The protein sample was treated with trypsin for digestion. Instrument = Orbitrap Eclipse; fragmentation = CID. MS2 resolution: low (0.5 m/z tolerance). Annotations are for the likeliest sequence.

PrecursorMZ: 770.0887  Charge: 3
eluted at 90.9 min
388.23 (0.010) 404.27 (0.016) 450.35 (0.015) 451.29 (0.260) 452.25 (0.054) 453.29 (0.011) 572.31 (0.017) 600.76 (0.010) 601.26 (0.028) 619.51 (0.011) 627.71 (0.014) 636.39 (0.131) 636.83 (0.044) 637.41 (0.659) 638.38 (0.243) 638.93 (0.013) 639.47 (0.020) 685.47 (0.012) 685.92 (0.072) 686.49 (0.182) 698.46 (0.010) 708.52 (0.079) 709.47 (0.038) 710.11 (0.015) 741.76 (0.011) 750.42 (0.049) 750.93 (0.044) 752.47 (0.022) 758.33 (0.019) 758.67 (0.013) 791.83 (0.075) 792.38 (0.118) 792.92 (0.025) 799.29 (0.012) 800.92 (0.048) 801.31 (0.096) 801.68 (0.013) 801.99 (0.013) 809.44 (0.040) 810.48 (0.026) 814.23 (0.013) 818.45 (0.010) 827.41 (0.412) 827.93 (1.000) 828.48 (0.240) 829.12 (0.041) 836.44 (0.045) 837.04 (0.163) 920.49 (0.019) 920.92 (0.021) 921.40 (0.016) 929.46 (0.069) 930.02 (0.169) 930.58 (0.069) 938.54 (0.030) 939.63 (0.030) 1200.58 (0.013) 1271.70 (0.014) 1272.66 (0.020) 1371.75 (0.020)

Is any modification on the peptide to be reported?
Yes, a TMTpro tag on the N-terminus and a TMTpro tag on K16.

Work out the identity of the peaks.
  451.29 y1
  637.41 y2
  708.52 y3
  809.44 y4
  938.54 y5
  636.39 b10(2+)
  685.92 b11(2+)
  750.42 b12(2+)
  801.31 b13(2+)
  836.44 b14(2+)
  791.83 b13-H2O(2+)
  827.41 b14-H2O(2+)
  452.25 y1 iso1
  638.38 y2 iso1
  709.47 y3 iso1
  810.48 y4 iso1

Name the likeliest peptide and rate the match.
1) (+304.21)-VFFTTGGGEAVETAWK(+304.21) (prob. 0.99)

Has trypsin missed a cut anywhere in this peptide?
None.

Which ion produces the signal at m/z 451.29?
m/z 451.29: y1, the last residue (K), charge 1+.

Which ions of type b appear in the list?
b10, b11, b12, b13 and b14.

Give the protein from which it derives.
Omega-amino acid--pyruvate aminotransferase (KY5_5809c, A0A291QH32), residues 114 to 129; it is shared, with other genes numbering 1.